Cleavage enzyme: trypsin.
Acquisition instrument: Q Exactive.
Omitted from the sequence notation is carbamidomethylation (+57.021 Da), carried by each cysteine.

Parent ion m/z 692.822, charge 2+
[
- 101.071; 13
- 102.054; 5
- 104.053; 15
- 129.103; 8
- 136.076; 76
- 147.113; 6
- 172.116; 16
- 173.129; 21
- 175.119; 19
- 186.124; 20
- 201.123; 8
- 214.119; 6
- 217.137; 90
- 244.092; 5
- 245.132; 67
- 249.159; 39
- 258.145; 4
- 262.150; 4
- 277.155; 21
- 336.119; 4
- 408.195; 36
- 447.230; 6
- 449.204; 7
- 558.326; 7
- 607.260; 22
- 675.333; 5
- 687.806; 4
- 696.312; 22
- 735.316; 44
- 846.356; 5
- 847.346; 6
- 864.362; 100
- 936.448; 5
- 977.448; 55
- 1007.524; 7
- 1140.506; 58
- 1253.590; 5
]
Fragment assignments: y1 +R = 175.12 | y2 +S = 262.15 | y4 +AN = 447.23 | y5 +C = 607.26 | y6 +Q = 735.32 | y7 +E = 864.36 | y8 +I = 977.45 | y9 +Y = 1140.51 | y10 +L = 1253.59 | b2 +ML = 245.13 | b3 +Y = 408.20 | y7-H2O = 846.36 | y7-NH3 = 847.35 | a2 = 217.14 | internal LY-CO = 249.16 | internal LY = 277.16 | imm(Q) = 101.07 | imm(E) = 102.05 | imm(M) = 104.05 | imm(Y) = 136.08
Candidate sequences: {"MLYIEQCANSR": "very high, 99%"}
Theoretical neutral mass: 1383.6275 Da | Backbone bonds with an ion: 9 of 10 | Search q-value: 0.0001 | Measured neutral mass: 1383.629 Da | Order not fixed by the main ion series: A8-N9